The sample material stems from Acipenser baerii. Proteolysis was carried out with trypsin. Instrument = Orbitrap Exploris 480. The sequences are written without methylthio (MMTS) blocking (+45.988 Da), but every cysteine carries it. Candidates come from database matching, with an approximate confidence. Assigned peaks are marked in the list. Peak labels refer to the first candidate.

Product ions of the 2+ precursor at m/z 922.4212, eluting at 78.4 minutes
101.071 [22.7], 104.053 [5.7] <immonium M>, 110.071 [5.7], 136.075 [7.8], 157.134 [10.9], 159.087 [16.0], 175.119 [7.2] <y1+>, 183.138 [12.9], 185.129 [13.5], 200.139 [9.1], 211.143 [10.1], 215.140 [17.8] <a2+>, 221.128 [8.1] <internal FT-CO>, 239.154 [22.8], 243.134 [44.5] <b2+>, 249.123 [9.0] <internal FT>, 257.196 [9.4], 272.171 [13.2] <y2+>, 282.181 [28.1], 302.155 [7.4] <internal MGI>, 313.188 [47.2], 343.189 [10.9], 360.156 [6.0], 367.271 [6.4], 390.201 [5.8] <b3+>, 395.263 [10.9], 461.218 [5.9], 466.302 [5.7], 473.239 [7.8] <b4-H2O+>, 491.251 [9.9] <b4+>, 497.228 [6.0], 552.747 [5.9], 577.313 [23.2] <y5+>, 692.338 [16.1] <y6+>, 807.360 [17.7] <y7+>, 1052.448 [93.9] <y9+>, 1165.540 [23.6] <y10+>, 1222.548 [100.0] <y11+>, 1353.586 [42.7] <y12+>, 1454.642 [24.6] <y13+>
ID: LEFTMGIMNDDFSAPR
Conf.: secure
Runners-up: n/a
PTMs: none | Theoretical neutral mass: 1842.8281 Da | Share of listed intensity explained: 64% | Protein match: Zona pellucida sperm-binding protein 3-like (ZP3, A0AAD8D2L1) | Position in protein: 142-157 | Measured neutral mass: 1842.828 Da | Order taken from the database: L1-E2, M8-N9, F12-A14